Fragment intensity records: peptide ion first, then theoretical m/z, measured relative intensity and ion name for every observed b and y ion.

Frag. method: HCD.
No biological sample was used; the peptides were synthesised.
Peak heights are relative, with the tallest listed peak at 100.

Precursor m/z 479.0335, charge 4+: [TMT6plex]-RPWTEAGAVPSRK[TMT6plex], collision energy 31
193.639	9	b1^2
335.205	4	b3^2
358.734	16	y4^2
376.276	52	y1
385.729	8	b4^2
386.271	6	b1
408.269	6	y5^2
443.787	7	y6^2
450.250	27	b5^2
472.298	64	y7^2
485.769	8	b6^2
507.816	86	y8^2
509.954	5	y12^3
513.286	16	b12^3
514.280	37	b7^2
549.798	100	b8^2
572.338	64	y9^2
599.333	55	b9^2
622.862	28	y10^2
691.375	7	b11^2
715.901	5	y11^2
764.428	11	y12^2
1098.589	10	b8

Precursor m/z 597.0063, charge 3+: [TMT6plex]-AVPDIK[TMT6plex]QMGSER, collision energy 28
175.119	13	y1
301.207	5	b1
400.276	9	b2
532.790	2	y7^2
541.852	6	b6^2
589.332	100	y8^2
605.882	8	b7^2
612.355	37	b4
671.402	6	b8^2
695.372	15	y10^2
699.913	3	b9^2
707.314	2	y6
743.429	4	b10^2
744.906	3	y11^2
807.950	19	b11^2

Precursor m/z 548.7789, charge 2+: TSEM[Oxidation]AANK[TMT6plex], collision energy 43
189.087	23	b2
318.130	12	b3
376.276	68	y1
465.165	3	b4
490.319	100	y2
561.356	92	y3
632.393	72	y4
779.428	2	y5

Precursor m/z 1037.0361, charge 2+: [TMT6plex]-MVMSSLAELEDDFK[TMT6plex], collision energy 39
361.211	94	b1
376.276	41	y1
460.279	70	b2
523.344	100	y2
591.320	38	b3
638.371	38	y3
678.352	26	b4
753.398	17	y4
765.384	32	b5
878.468	21	b6
882.441	14	y5
949.505	20	b7
995.525	13	y6
1078.547	22	b8
1124.567	8	y7
1191.631	6	b9
1195.604	12	y8
1308.688	4	y9
1320.674	3	b10
1395.720	5	y10
1435.701	4	b11
1482.753	5	y11
1550.728	5	b12
1613.793	3	y12
1712.861	1	y13

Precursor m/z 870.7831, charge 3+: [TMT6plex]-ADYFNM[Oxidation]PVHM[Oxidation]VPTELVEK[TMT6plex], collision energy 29
301.207	3	b1
376.276	20	y1
416.234	10	b2
505.318	17	y2
522.811	3	y7^2
579.298	6	b3
604.387	12	y3
660.816	29	b9^2
714.392	5	y10^2
717.471	10	y4
726.366	7	b4
734.334	18	b10^2
783.868	8	b11^2
840.409	18	b5
846.513	5	y5
947.561	5	y6
987.444	15	b6
1044.614	100	y7
1143.682	17	y8
1155.571	5	y17^2
1183.566	14	b8
1290.718	5	y9
1427.777	2	y10

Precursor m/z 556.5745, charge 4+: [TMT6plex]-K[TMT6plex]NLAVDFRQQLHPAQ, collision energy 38
147.076	33	y1
218.114	22	y2
294.218	4	b1^2
315.166	34	y3
351.239	6	b2^2
407.781	14	b3^2
443.300	19	b4^2
468.291	3	b8^3
492.834	8	b5^2
510.977	3	b9^3
550.347	100	b6^2
553.663	38	b10^3
562.802	8	y9^2
587.428	2	b1
591.358	44	b11^3
623.882	2	b7^2
637.044	40	b12^3
701.932	2	b8^2
765.961	3	b9^2
829.991	18	b10^2
886.533	15	b11^2
1099.688	5	b6

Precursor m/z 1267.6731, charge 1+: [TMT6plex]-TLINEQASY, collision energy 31
269.113	1	y2
331.218	44	b1
444.302	100	b2
468.209	2	y4
557.386	89	b3
671.429	63	b4
800.472	86	b5
928.530	95	b6
999.567	57	b7
1086.599	26	b8

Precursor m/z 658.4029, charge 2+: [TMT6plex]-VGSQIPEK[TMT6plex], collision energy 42
329.239	20	b1
376.276	36	y1
386.260	12	b2
473.292	20	b3
505.318	5	y2
601.351	72	b4
602.371	100	y3
714.435	25	b5
715.455	14	y4
843.514	1	y5
930.546	1	y6
940.530	2	b7
987.567	5	y7

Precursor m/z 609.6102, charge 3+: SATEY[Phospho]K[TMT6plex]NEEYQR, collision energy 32
159.076	28	b2
175.119	20	y1
260.124	12	b3
303.178	8	y2
466.241	30	y3
595.283	52	y4
598.317	51	y7^2
719.832	88	y8^2
724.326	22	y5
784.353	48	y9^2
826.856	14	b11^2
834.877	100	y10^2
838.369	26	y6

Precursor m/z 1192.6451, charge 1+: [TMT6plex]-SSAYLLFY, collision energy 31
317.202	9	b1
329.150	2	y2
404.234	16	b2
475.271	50	b3
638.335	95	b4
751.419	100	b5
864.503	50	b6
1011.571	8	b7

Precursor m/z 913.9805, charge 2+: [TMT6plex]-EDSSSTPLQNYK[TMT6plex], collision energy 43
359.213	44	b1
376.276	57	y1
474.240	100	b2
539.339	37	y2
561.272	32	b3
648.304	35	b4
653.382	28	y3
735.336	40	b5
781.441	14	y4
836.383	32	b6
894.525	3	y5
933.436	3	b7
991.577	18	y6
1046.520	7	b8
1092.625	1	y7
1174.579	3	b9
1288.622	2	b10

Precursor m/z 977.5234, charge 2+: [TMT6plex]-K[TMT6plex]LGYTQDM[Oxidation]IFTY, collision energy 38
182.081	3	y1
283.129	6	y2
575.355	7	b6^2
587.428	10	b1
632.869	100	b7^2
700.512	3	b2
706.386	16	b8^2
757.534	2	b3
762.928	2	b9^2
920.597	3	b4
1021.645	1	b5
1149.703	1	b6
1264.730	5	b7